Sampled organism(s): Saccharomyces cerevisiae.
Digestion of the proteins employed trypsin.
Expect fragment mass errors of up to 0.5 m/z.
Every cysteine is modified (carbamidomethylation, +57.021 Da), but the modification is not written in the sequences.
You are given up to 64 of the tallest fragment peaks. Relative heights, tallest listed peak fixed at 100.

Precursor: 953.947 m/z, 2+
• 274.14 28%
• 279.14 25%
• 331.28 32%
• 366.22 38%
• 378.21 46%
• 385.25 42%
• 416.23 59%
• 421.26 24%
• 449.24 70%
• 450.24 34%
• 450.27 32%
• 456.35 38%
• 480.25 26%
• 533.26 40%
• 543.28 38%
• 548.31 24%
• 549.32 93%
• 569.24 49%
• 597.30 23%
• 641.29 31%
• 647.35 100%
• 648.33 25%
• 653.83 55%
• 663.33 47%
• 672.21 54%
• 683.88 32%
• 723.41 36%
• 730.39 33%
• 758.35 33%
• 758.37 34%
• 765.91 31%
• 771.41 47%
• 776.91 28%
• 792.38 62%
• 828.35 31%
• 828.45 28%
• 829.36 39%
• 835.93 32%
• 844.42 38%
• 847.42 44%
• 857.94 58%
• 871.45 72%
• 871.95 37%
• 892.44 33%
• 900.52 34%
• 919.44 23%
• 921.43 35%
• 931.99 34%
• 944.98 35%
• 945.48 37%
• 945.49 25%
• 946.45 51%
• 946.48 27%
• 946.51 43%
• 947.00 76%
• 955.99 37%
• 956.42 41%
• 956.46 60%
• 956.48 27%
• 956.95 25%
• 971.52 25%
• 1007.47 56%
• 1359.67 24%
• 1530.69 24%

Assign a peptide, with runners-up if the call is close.
1. YDVAVDEQSPRPGQQAF [99%]

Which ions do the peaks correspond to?
ion	m/z
b2	279.14
b3	378.21
a4	421.26
b4	449.24
b5	548.31
y6	647.35
y6+i	648.33
b6	663.33
b7	792.38
y8	900.52
precursor-H2O²⁺	944.98
b9	1007.47
y12	1359.67

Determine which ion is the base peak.
That's y6 at m/z 647.35, in other words the last 6 residues (PGQQAF), charge 1+.

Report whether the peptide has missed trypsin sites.
No.

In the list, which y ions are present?
y6, y8 and y12.